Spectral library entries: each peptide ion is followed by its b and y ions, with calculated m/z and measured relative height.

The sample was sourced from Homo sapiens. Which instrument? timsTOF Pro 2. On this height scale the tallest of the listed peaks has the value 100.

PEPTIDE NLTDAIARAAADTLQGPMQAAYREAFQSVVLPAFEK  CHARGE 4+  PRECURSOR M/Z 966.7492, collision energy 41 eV
495.287[60%] [y9++] | 591.314[30%] [y5] | 699.367[43%] [b7] | 699.373[76%] [b14++] | 704.398[90%] [y6] | 763.402[38%] [b15++]
791.913[100%] [b16++] | 803.466[87%] [y7] | 855.468[51%] [b8] | 902.535[24%] [y8] | 927.991[5%] [y16++] | 969.989[51%] [b19++]
997.543[37%] [b10] | 1117.625[52%] [y10] | 1141.586[47%] [y20++] | 1170.096[37%] [y21++] | 1183.607[8%] [b12] | 1234.126[66%] [y22++]
1264.694[22%] [y11] | 1265.129[23%] [b24++] | 1300.648[38%] [b25++] | 1335.731[38%] [y12] | 1397.738[16%] [b14]

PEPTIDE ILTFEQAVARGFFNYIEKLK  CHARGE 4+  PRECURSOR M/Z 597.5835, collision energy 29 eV
260.197[89%] [y2] | 517.334[74%] [y4] | 630.419[80%] [y5] | 743.414[89%] [y12++] | 793.482[54%] [y6] | 828.467[100%] [y14++]
892.496[92%] [y15++] | 907.525[59%] [y7] | 957.018[94%] [y16++] | 1030.552[90%] [y17++]

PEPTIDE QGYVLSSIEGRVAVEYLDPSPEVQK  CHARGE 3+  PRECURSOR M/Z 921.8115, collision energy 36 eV
349.151[45%] [b3] | 448.219[73%] [b4] | 450.227[9%] [y8++] | 561.303[49%] [b5] | 648.335[67%] [b6] | 652.822[81%] [y11++]
680.865[100%] [b13++] | 702.356[94%] [y12++] | 784.420[48%] [y7] | 787.409[64%] [y14++] | 876.452[76%] [b16++] | 899.447[38%] [y8]
1102.066[60%] [y20++] | 1158.608[91%] [y21++] | 1175.594[36%] [y10] | 1208.142[67%] [y22++] | 1588.833[40%] [b15]

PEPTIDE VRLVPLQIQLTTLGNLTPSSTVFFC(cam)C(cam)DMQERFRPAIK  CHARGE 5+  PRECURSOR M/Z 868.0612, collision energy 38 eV
331.234[5%] [y3] | 403.766[76%] [b7++] | 428.287[21%] [y4] | 444.282[30%] [y7++] | 460.308[70%] [b8++] | 468.329[61%] [b4]
524.337[70%] [b9++] | 580.879[65%] [b10++] | 631.403[57%] [b11++] | 638.353[83%] [y10++] | 678.466[100%] [b6] | 738.469[68%] [b13++]
806.525[66%] [b7] | 824.001[68%] [b15++] | 880.543[42%] [b16++] | 919.609[36%] [b8] | 929.431[61%] [y14++] | 931.067[40%] [b17++]
1002.966[46%] [y15++] | 1047.667[70%] [b9] | 1052.500[61%] [y16++] | 1103.024[37%] [y17++] | 1160.751[5%] [b10] | 1238.582[62%] [y20++]
1261.799[14%] [b11] | 1289.106[34%] [y21++] | 1402.669[47%] [y23++]

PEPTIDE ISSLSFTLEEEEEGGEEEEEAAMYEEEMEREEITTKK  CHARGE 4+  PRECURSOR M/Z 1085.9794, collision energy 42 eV
635.340[92%] [b6] | 736.388[19%] [b7] | 849.472[33%] [b8] | 907.927[76%] [y14++] | 1008.966[42%] [y16++] | 1107.557[16%] [b10]
1173.527[24%] [y19++] | 1238.049[61%] [y20++] | 1302.570[66%] [y21++] | 1365.642[100%] [b12]

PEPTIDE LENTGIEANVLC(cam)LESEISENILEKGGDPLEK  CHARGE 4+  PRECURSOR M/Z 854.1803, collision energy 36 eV
715.362[68%] [y7] | 764.896[95%] [y14++] | 821.438[76%] [y15++] | 828.410[42%] [b8] | 885.960[100%] [y16++] | 929.476[41%] [y17++]
942.453[45%] [b9] | 1041.521[66%] [b10] | 1130.554[37%] [y20++] | 1187.096[88%] [y21++] | 1329.171[52%] [y24++]